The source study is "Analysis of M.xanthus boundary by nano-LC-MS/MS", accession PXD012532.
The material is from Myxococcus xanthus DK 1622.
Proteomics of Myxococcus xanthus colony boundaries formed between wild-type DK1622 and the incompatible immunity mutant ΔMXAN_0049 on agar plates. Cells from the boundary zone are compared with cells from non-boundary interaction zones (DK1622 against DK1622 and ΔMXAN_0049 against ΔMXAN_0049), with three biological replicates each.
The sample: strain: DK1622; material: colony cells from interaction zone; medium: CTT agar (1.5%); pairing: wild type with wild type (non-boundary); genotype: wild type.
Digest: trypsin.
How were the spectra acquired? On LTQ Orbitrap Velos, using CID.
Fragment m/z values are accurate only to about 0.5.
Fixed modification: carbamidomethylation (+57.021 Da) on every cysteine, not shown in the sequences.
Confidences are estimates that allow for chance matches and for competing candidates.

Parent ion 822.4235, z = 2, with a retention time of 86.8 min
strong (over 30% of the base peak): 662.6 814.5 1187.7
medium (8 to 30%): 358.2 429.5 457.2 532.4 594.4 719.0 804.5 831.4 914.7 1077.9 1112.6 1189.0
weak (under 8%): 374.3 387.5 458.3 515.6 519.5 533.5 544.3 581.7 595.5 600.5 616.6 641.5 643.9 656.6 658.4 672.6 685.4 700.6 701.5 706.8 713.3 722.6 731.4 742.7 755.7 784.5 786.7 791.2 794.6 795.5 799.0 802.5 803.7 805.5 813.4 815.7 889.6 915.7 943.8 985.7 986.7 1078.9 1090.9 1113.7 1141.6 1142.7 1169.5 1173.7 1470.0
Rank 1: LEDVPFEPGQPLFR [99%]
Modified residues: none
Theoretical neutral mass: 1642.8355 Da
Mass error: -1.9 ppm
Source protein: Uncharacterized protein (MXAN_1170, Q1DD43)
Species: Myxococcus xanthus
Residues whose order the peaks leave open: L1-D3, P5-E7, P8-Q10, P11-R14
Interpreted peaks: 358.2 b(3), 457.2 b(4), 458.3 b(4) isotope, 532.4 y(4), 533.5 y(4) isotope, 594.4 y(10)++, 643.9 y(11)++, 802.5 a(7), 814.5 y(7), 815.7 y(7) isotope, 1112.6 b(10), 1113.7 b(10) isotope, 1187.7 y(10)